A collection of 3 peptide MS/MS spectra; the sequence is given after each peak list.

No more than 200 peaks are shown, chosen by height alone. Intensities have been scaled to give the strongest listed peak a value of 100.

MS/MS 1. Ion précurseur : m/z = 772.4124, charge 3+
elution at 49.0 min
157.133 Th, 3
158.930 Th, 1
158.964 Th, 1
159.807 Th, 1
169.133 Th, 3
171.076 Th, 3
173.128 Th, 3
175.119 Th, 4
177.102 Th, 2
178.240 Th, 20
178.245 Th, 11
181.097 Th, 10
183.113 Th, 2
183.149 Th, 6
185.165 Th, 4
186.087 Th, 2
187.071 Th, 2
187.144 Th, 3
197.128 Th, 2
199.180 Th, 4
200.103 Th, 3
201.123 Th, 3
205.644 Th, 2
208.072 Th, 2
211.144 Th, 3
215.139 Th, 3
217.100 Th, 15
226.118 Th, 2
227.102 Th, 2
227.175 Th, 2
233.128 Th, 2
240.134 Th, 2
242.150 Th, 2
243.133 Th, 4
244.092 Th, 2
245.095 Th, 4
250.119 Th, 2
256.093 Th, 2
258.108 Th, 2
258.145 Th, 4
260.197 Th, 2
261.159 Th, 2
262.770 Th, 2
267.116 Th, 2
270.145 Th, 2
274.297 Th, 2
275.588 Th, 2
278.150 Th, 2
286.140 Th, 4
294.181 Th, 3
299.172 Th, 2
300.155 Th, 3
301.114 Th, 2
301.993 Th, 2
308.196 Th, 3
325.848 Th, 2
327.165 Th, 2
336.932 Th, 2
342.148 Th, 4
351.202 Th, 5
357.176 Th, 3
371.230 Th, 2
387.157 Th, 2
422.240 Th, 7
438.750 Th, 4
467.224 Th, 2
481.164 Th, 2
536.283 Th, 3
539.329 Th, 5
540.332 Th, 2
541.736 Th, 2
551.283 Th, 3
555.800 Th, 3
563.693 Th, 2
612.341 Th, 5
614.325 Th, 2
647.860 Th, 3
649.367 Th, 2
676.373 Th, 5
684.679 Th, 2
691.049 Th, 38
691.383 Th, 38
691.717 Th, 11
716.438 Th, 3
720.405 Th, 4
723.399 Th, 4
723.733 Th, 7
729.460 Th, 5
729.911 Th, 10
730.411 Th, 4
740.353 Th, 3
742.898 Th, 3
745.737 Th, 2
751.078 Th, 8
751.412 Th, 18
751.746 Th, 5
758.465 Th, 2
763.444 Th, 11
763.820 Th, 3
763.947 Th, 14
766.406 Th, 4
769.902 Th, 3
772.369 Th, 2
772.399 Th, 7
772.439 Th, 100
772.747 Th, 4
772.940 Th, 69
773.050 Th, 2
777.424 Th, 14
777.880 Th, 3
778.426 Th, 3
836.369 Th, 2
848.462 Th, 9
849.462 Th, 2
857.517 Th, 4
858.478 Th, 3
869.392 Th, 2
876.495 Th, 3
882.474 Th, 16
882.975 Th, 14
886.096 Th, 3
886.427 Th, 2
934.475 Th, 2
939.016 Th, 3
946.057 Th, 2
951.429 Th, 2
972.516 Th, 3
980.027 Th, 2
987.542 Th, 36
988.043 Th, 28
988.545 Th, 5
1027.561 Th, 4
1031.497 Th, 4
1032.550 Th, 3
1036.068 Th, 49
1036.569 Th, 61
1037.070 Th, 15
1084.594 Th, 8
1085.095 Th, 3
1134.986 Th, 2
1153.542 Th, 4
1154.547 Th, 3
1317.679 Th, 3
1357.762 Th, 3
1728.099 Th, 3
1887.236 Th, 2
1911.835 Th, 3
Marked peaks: 1036.569 (y(20)++ isotope); 1036.068 (y(20)++); 691.049 (y(20)+++); 691.383 (y(20)+++ isotope); 987.542 (y(19)++); 988.043 (y(19)++ isotope); 751.412 (prec-CH4SO+++ isotope); 882.474 (y(17)++); 217.100 (a(2)+); 1037.070 (y(20)++ 2nd isotope); 777.424 (y(8)+); 882.975 (y(17)++ isotope); 691.717 (y(20)+++ 2nd isotope); 181.097 (b(2)-CH4SO+); 848.462 (y(9)+); 751.078 (prec-CH4SO+++); 1084.594 (y(21)++); 422.240 (y(4)+); 723.733 (y(21)+++ isotope); 988.545 (y(19)++ 2nd isotope); 751.746 (prec-CH4SO+++ 2nd isotope); 351.202 (y(3)+); 720.405 (y(7)+); 723.399 (y(21)+++); 245.095 (b(2)+); 1027.561 (y(20)-NH3++); 342.148 (b(3)+); 766.406 (prec-H2O+++); 200.103 (internal AGA); 294.181 (y(2)+); 308.196 (internal PPL); 1085.095 (y(21)++ isotope); 939.016 (y(18)++); 778.426 (y(8)+ isotope); 769.902 (b(14)++); 536.283 (y(5)+); 242.150 (internal LAG); 649.367 (y(6)+); 278.150 (b(3)-CH4SO+); 849.462 (y(9)+ isotope); 299.172 (internal ALN)
Ranked matches:
1. M(ox)PPPLPTRVDFSLAGALNAGFK 99%

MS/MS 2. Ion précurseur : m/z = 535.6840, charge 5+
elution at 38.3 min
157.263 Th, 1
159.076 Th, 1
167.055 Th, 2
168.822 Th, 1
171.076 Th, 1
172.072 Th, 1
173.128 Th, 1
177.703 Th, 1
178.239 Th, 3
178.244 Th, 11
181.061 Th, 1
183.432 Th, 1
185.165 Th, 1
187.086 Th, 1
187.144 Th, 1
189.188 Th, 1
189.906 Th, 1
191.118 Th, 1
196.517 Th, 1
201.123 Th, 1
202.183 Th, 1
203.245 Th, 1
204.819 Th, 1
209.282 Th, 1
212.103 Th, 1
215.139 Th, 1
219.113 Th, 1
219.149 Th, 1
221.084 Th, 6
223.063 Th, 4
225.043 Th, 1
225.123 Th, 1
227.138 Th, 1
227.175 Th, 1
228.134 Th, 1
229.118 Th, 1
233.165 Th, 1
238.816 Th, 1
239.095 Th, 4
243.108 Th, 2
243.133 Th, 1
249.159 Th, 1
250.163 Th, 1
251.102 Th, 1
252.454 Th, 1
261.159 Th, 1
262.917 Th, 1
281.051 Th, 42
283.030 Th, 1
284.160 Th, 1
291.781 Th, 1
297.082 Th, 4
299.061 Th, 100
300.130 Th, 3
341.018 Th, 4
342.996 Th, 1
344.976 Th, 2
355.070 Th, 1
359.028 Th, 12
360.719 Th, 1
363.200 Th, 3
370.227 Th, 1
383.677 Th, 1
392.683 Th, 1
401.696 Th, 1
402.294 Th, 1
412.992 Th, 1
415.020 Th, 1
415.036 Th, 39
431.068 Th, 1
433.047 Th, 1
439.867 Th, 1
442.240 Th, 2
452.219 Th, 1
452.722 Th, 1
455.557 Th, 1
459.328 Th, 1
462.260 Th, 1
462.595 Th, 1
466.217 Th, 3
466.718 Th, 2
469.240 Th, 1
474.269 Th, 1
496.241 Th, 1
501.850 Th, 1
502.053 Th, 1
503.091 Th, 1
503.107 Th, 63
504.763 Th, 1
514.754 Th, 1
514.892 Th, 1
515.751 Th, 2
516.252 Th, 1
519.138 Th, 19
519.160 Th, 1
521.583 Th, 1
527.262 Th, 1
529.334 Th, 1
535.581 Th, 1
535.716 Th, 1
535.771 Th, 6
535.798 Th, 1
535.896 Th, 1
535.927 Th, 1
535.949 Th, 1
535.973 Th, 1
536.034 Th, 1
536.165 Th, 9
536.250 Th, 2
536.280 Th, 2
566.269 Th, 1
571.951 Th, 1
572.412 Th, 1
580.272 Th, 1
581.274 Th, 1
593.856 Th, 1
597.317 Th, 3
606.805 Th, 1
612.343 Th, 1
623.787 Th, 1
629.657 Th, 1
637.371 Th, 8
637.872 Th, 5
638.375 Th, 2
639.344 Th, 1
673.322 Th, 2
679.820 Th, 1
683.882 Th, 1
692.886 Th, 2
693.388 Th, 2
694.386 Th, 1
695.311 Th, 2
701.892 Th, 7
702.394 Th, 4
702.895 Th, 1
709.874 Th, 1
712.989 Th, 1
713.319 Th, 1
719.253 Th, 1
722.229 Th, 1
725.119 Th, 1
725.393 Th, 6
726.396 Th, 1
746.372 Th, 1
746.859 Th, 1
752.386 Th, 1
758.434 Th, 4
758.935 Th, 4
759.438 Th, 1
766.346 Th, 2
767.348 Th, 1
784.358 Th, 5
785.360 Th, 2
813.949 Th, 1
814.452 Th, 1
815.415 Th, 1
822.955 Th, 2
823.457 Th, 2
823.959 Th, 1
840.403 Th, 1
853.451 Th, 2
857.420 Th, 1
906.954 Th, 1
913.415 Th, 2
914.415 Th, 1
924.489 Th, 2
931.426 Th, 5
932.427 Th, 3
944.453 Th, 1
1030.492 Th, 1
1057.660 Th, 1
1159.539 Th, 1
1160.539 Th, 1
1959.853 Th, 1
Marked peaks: 637.371 (y(11)++); 701.892 (y(12)++); 637.872 (y(11)++ isotope); 931.426 (b(9)+); 784.358 (b(8)+); 702.394 (y(12)++ isotope); 758.935 (y(13)++ isotope); 758.434 (y(13)++); 466.217 (b(9)++); 932.427 (b(9)+ isotope); 822.955 (y(14)++); 823.457 (y(14)++ isotope); 766.346 (b(8)-H2O+); 515.751 (b(10)++); 785.360 (b(8)+ isotope); 913.415 (b(9)-H2O+); 638.375 (y(11)++ 2nd isotope); 693.388 (y(12)-H2O++ isotope); 466.718 (b(9)++ isotope); 692.886 (y(12)-H2O++); 695.311 (b(7)-H2O+); 702.895 (y(12)++ 2nd isotope); 566.269 (b(6)-H2O+); 813.949 (y(14)-H2O++); 392.683 (b(8)++); 914.415 (b(9)-H2O+ isotope); 516.252 (b(10)++ isotope); 759.438 (y(13)++ 2nd isotope); 529.334 (y(9)++); 580.272 (b(11)++); 814.452 (y(14)-H2O++ isotope); 459.328 (y(4)+); 823.959 (y(14)++ 2nd isotope); 713.319 (b(7)+); 1159.539 (b(11)+); 572.412 (y(5)+); 383.677 (b(8)-H2O++); 1057.660 (y(9)+); 212.103 (b(4)-NH3++); 767.348 (b(8)-H2O+ isotope); 593.856 (y(10)++); 1030.492 (b(10)+); 527.262 (b(5)+); 1160.539 (b(11)+ isotope); 159.076 (a(2)+)
Ranked matches:
1. EGRPSGEAFVELESEEEVKLALKK 90%

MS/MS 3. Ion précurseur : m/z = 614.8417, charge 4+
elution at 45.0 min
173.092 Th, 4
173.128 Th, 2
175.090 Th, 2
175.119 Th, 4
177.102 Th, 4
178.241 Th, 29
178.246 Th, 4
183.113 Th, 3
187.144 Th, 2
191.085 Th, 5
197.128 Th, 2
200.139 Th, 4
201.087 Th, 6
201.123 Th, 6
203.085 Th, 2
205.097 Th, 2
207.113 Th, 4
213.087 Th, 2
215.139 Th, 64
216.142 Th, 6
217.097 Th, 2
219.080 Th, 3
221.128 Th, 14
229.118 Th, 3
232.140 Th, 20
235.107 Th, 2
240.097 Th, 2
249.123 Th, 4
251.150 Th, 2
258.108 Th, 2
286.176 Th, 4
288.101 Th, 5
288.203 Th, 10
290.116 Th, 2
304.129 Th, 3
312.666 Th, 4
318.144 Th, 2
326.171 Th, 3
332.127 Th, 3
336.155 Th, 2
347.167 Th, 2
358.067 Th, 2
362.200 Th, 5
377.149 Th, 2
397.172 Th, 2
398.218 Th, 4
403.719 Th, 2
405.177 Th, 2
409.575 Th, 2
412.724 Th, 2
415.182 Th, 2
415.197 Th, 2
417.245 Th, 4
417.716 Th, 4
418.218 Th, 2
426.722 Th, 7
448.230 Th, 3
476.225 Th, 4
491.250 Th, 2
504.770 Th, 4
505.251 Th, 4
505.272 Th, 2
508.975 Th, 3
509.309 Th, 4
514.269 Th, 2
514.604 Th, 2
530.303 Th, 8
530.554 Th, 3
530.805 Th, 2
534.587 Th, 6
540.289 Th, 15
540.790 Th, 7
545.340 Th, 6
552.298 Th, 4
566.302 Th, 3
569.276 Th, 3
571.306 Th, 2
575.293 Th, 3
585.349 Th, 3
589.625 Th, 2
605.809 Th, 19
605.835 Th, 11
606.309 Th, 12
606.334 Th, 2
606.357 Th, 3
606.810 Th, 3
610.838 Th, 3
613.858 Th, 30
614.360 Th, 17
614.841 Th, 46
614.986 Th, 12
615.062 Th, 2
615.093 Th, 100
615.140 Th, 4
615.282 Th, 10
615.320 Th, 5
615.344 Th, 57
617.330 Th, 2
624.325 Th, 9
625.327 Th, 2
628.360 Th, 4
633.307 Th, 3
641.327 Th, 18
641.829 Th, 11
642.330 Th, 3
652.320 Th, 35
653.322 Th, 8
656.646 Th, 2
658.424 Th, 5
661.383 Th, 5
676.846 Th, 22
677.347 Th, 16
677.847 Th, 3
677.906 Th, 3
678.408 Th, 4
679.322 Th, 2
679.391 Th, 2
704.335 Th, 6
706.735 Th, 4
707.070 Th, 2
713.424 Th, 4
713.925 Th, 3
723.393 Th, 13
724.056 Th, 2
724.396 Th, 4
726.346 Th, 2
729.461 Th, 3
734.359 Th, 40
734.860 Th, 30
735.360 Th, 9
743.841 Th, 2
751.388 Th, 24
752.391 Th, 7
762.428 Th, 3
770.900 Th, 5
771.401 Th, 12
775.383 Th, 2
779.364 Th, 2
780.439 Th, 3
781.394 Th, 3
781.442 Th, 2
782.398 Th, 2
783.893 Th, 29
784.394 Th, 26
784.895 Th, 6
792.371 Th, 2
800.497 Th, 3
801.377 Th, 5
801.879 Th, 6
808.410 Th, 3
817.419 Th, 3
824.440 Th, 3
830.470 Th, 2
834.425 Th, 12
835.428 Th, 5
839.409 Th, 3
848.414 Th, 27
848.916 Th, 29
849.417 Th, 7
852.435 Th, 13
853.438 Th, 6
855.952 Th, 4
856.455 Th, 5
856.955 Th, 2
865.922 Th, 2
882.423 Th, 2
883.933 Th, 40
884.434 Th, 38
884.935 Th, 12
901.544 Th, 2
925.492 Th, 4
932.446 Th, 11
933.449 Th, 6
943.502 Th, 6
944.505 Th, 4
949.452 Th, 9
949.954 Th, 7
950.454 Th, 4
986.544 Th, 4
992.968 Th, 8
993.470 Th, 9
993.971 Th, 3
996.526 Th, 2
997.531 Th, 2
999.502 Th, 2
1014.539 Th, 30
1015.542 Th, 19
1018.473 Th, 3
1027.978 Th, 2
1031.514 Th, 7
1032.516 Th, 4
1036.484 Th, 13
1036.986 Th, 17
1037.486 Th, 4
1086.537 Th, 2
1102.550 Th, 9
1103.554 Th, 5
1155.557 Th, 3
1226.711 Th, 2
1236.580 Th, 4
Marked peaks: 615.093 (prec++++ isotope); 614.841 (prec++++); 932.446 (b(8)+); 288.203 (y(2)+); 1102.550 (b(10)+); 530.303 (y(19)++++); 1031.514 (b(9)+); 933.449 (b(8)+ isotope); 704.335 (b(6)+); 545.340 (y(4)+); 1103.554 (b(10)+ isotope); 658.424 (y(5)+); 1032.516 (b(9)+ isotope); 678.408 (y(12)++ isotope); 175.119 (y(1)+); 706.735 (y(19)+++); 509.309 (y(14)+++ isotope); 476.225 (b(4)+); 417.245 (y(3)+); 713.424 (y(13)++); 530.554 (y(19)++++ isotope); 508.975 (y(14)+++); 800.497 (y(7)+); 713.925 (y(13)++ isotope); 729.461 (y(6)+); 817.419 (b(7)+); 448.230 (a(4)+); 575.293 (b(5)+); 677.906 (y(12)++); 409.575 (y(11)+++); 530.805 (y(19)++++ 2nd isotope); 707.070 (y(19)+++ isotope); 1226.711 (y(11)+); 901.544 (y(8)+); 240.097 (b(2)+)
Ranked matches:
1. (pyro)-QQVHVELDVAKPDLTAALKEIR 90%

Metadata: The sample derives from Homo sapiens. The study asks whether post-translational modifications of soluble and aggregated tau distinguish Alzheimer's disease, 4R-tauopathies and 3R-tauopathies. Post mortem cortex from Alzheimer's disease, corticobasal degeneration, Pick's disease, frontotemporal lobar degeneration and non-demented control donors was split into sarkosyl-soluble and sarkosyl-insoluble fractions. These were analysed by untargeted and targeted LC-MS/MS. Recorded for this sample: material: post mortem brain cortex. Cleavage enzyme: trypsin. Which instrument and fragmentation? Orbitrap Fusion Lumos and HCD.